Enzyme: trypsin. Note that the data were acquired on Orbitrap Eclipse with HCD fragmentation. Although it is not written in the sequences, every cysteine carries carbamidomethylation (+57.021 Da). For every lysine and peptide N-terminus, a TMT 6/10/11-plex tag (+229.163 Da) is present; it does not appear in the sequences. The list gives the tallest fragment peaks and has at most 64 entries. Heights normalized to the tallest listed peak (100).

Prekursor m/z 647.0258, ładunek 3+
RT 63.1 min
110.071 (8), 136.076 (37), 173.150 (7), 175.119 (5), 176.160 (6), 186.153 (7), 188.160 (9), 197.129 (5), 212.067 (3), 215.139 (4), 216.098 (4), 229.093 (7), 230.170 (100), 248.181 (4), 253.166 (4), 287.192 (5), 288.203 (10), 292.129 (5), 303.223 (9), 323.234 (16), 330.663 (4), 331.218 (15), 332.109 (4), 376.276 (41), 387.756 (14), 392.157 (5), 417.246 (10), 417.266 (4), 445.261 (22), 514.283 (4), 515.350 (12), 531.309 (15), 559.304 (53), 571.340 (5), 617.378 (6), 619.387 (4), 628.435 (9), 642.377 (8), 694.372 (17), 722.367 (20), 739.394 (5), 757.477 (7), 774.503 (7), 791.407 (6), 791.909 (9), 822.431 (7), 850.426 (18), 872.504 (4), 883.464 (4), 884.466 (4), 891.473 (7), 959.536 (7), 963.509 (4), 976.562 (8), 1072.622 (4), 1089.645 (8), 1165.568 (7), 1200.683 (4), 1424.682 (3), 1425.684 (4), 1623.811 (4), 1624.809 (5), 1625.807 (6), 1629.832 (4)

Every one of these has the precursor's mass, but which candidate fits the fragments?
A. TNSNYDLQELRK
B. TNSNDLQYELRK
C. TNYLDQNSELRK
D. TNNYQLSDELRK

Final answer: D, TNNYQLSDELRK.

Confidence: secure, 99%
Peaks accounted for:
- 230.17: whole tag
- 559.30: b3
- 376.28: y1
- 136.08: imm Y
- 445.26: b2
- 722.37: b4
- 850.43: b5
- 694.37: a4
- 323.23: y3^2
- 531.31: a3
- 331.22: b1
- 387.76: y4^2
- 515.35: y2-NH3
- 303.22: a1
- 628.44: y3-NH3
- 976.56: y6
- 1089.65: y7
- 229.09: internal NN
- 959.54: y6-NH3
- 774.50: y4
- 1165.57: b8
- 757.48: y4-NH3
- 822.43: a5
- 392.16: internal NNY
- 739.39: y10-NH3^2
- 292.13: internal YQ
- 417.27: a2
- 1072.62: y7-NH3
- 332.11: internal SDE
- 1200.68: y8-NH3
- 963.51: b6
- 872.50: y5-NH3